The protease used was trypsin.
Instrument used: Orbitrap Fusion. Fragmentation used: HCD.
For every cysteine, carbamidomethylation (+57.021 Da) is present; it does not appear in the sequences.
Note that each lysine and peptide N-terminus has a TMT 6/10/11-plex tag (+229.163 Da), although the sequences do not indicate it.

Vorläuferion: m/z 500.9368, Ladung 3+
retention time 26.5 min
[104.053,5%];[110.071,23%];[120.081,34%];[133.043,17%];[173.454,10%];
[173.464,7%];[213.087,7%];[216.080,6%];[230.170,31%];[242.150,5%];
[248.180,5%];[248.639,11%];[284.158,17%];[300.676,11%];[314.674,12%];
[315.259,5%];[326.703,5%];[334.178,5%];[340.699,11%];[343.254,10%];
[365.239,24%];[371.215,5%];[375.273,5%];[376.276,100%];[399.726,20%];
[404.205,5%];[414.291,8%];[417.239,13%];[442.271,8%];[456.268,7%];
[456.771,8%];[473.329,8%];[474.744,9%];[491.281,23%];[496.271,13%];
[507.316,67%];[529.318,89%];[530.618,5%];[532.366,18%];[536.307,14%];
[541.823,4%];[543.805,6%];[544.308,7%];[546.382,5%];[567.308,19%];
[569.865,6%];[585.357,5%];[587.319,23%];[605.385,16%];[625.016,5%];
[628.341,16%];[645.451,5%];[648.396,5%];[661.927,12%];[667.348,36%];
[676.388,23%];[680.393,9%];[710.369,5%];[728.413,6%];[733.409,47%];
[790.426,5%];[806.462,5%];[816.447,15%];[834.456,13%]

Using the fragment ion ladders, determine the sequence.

Precursor m/z 500.9368, charge 3+, neutral mass 1499.789 Da.

In the y series, reading runs from the C-terminus and begins at water plus a proton (19.018):
y1 376.276: +357.258 = K(+229.16)
y2 507.316: +131.040 = M
y3 667.348: +160.032 = C(+57.02)
MH+ exceeds the last y ion by 833.45, corresponding to a stretch that the mass alone does not identify

b ladder (N-terminus first), start = proton (1.007):
b1 343.254: +342.247 = L/I with the terminal +229.16
b2 414.291: +71.037 = A
b3 529.318: +115.027 = D
b4 676.388: +147.070 = F
b5 733.409: +57.021 = G
b6 834.456: +101.047 = T
From the last b ion up to MH+ less water: 648.33 = a stretch that the mass alone does not identify

The matched peptide is LADFGTCMK, calculated mass 1499.788 Da. The masses do not tell L from I, so that choice is not read from the ladders.

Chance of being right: 0.99
Fragment annotation: 104.053 (Imm-M); 120.081 (Imm-F); 133.043 (Imm-C(cam)); 230.170 (intact tag); 315.259 (a1); 334.178 (y3^2+); 343.254 (b1); 376.276 (y1); 404.205 (y5-H2O^2+); 414.291 (b2); 507.316 (y2); 529.318 (b3); 648.396 (a4); 667.348 (y3); 676.388 (b4); 733.409 (b5); 806.462 (a6); 816.447 (b6-H2O); 834.456 (b6)